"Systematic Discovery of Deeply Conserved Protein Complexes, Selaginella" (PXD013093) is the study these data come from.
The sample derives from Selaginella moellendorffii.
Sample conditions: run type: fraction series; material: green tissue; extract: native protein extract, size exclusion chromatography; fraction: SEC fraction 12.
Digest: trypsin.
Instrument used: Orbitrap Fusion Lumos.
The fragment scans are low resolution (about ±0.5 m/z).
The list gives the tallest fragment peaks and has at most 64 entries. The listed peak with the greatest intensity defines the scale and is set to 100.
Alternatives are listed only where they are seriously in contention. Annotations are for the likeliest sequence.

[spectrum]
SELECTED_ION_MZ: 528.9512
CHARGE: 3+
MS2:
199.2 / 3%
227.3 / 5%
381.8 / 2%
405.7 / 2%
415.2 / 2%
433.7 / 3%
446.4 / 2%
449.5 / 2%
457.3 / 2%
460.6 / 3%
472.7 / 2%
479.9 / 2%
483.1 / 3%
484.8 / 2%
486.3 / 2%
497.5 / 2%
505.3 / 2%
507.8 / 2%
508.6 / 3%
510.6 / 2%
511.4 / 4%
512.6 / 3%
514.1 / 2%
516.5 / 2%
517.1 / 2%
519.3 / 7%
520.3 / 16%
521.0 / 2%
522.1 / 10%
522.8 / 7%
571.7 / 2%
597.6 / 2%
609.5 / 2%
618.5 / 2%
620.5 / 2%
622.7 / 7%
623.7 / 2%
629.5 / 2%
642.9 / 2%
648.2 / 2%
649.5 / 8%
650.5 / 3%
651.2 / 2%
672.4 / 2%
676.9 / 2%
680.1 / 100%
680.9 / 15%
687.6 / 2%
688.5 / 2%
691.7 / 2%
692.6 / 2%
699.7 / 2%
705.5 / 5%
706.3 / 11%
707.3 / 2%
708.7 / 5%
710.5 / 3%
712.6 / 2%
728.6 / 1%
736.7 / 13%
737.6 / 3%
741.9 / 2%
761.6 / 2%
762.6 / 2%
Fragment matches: y6 2+ at 381.8, y11 2+ at 680.1, y12 2+ at 736.7, b2 at 227.3, b12 2+ at 710.5, a2 at 199.2
Peptide matches:
1) LLDVRPEPVREDF: 99%
Formula: C71H113N19O22 | Calculated monoisotopic mass: 1583.8308 Da | Precursor error: +0.6 ppm | Intensity explained: 40% | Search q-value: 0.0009 | Order taken from the database: D3-E7, P8-D12